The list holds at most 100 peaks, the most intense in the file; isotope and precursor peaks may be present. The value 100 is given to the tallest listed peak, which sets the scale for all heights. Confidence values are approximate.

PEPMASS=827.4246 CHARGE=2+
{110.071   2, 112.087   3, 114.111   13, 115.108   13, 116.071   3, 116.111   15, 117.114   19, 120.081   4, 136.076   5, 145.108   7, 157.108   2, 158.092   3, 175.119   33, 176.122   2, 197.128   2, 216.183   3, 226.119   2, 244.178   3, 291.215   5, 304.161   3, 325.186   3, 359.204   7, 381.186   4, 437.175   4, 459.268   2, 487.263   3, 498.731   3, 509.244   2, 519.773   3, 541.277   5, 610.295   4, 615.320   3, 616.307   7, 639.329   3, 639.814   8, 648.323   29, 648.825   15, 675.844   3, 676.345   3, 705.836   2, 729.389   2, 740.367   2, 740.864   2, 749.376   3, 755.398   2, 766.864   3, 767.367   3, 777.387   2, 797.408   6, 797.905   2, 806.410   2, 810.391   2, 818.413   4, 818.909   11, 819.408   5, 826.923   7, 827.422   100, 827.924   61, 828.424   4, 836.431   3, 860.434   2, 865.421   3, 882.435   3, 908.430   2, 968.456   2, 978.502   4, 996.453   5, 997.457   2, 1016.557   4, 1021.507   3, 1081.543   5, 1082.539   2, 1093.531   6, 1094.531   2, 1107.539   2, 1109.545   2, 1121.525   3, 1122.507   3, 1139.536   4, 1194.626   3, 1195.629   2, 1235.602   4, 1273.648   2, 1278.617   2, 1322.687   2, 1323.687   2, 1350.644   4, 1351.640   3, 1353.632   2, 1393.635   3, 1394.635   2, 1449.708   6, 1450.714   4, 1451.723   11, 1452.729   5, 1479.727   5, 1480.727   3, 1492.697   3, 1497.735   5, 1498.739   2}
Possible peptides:
  [iTRAQ4plex]-VDQEIMNIIQER with a sodium ion in place of a proton (+21.982 Da) (unlocalised)	90%
Measured neutral mass: 1652.835 Da
Identified fragments:
imm. R-NH3: 112.09
reporter: 114.11
reporter: 115.11
reporter: 116.11
reporter: 117.11
cleaved tag: 145.11
y1-H2O: 157.11
y1-NH3: 158.09
y1: 175.12
y1 M+1: 176.12
a1: 216.18
b1: 244.18
y2: 304.16
b2: 381.19
b3: 509.24
y11²⁺: 705.84
y6-NH3: 755.40
precursor-H2O²⁺: 818.41
precursor-NH3²⁺: 818.91
precursor-NH3²⁺ M+1: 819.41
precursor²⁺: 827.42
precursor²⁺ M+1: 827.92
precursor²⁺ M+2: 828.42
a7: 968.46
b7: 996.45
b7 M+1: 997.46
y8: 1016.56
a8: 1081.54
a8 M+1: 1082.54
b8: 1109.55
y10: 1273.65
y11-NH3: 1393.64
y11-NH3 M+1: 1394.64
a11: 1451.72
a11 M+1: 1452.73
b11: 1479.73
b11 M+1: 1480.73

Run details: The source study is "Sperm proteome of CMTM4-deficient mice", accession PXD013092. The sample analysed here came from Mus musculus. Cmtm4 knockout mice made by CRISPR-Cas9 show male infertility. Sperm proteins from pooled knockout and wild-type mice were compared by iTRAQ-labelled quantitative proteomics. The digesting enzyme was trypsin. Mass spectrometer: Q Exactive.